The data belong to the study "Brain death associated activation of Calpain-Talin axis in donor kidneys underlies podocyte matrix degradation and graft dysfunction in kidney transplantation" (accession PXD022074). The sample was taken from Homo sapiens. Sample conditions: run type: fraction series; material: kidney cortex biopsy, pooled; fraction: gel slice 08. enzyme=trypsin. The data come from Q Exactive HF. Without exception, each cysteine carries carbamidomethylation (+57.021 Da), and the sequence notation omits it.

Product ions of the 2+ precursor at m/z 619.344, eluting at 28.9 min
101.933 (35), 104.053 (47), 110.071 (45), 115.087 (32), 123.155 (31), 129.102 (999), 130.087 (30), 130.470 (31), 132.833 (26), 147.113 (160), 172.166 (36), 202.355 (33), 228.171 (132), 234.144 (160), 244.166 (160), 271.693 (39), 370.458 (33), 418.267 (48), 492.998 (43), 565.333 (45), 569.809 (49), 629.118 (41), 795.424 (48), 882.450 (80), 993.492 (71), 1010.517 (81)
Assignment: VKQSTEFAISK [99%]
PTMs: none | Formula: C55H92N14O18 | Theoretical neutral mass: 1236.6714 Da | Share of listed intensity explained: 75% | Bond coverage: 8 of 10 | From protein: Myotubularin-related protein 10 (MTMR10, Q9NXD2) | Protein positions: 512-522 | Precursor neutral mass: 1236.673 Da
Peak identities:
101.933 35 ?
104.053 47 ?
110.071 45 ?
115.087 32 ?
123.155 31 ?
129.102 999 y1-18
130.087 30 y1-17
130.470 31 ?
132.833 26 ?
147.113 160 y1
172.166 36 ?
202.355 33 ?
228.171 132 b2
234.144 160 y2
244.166 160 ?
271.693 39 ?
370.458 33 ?
418.267 48 y4
492.998 43 ?
565.333 45 y5
569.809 49 y10^2
629.118 41 ?
795.424 48 y7
882.450 80 y8
993.492 71 y9-17
1010.517 81 y9